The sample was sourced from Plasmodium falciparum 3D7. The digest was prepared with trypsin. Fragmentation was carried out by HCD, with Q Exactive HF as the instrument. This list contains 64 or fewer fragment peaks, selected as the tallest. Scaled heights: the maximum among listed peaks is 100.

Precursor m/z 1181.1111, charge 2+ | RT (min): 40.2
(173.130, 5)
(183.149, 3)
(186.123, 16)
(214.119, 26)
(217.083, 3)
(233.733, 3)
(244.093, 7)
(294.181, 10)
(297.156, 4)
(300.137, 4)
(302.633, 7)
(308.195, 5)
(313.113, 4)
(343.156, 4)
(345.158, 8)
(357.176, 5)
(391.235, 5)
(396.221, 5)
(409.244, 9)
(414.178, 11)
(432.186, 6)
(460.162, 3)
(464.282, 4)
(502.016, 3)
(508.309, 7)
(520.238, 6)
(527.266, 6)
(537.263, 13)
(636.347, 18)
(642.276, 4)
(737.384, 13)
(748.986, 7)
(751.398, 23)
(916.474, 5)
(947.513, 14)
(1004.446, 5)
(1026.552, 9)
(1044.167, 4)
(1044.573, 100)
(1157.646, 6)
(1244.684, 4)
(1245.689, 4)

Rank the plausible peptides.
NVMSLSENELSLPPLTVQDFK
Match confidence: 0.90

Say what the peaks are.
m/z 1044.573: y9
m/z 214.119: b2
m/z 636.347: y5
m/z 186.123: a2
m/z 947.513: y8
m/z 737.384: y6
m/z 537.263: y4
m/z 414.178: b4-H2O
m/z 294.181: y2
m/z 409.244: PPLT internal
m/z 1026.552: y9-H2O
m/z 345.158: b3
m/z 244.093: EN internal
m/z 508.309: PPLTV internal
m/z 520.238: y4-NH3
m/z 1157.646: y10
m/z 527.266: b5-H2O
m/z 432.186: b4
m/z 357.176: NEL internal
m/z 1004.446: b9
m/z 308.195: LPP internal
m/z 1245.689: y11 iso1
m/z 1244.684: y11
m/z 217.083: SE internal

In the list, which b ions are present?
b2, b3, b4 and b9.

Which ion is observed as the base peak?
m/z 1044.573: y9, the last 9 residues (PPLTVQDFK), charge 1+.

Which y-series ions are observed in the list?
y2, y4, y5, y6, y8, y9, y10 and y11.

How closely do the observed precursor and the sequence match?
Referenced to the computed m/z of 1181.1040, the error is +6.0 ppm.